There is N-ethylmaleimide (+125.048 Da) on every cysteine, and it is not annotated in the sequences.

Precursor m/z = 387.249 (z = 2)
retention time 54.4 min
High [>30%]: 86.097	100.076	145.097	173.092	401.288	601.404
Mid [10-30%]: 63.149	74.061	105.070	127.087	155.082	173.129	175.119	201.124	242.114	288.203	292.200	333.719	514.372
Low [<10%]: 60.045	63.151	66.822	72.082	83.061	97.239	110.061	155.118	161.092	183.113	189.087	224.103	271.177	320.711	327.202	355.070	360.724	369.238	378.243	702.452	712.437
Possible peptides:
* ATSLLLR (99%)
PTMs: none
Molecular formula: C34H64N10O10
Theoretical neutral mass: 772.4807 Da
Bonds covered: 6 of 6
Source protein: Nuclear pore complex protein Nup50 (Nup50, Q7K0D8)
Taxon: Drosophila melanogaster
Precursor neutral mass: 772.483 Da
Order taken from the database: none
Explained peaks: 60.045 -> immonium S | 74.061 -> immonium T | 86.097 -> immonium L/I | 145.097 -> a2 | 155.082 -> b2-H2O | 161.092 -> int. TS-CO | 173.092 -> b2 | 173.129 -> int. SL-CO | 175.119 -> y1 | 183.113 -> int. SL-H2O | 189.087 -> int. TS | 201.124 -> int. SL | 242.114 -> b3-H2O | 271.177 -> y2-NH3 | 288.203 -> y2 | 292.200 -> y5-H2O(2+) | 378.243 -> parent-H2O(2+) | 401.288 -> y3 | 514.372 -> y4 | 601.404 -> y5 | 702.452 -> y6

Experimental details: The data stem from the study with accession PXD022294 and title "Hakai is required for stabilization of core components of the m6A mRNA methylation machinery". Origin (species): Drosophila melanogaster. Sample conditions: strain: S2R+; material: cells; silac mix: Hakai knockdown (heavy) vs lacZ control knockdown (light), forward. Protein cleavage by trypsin. Precursors were fragmented using HCD; instrument: Q Exactive Plus.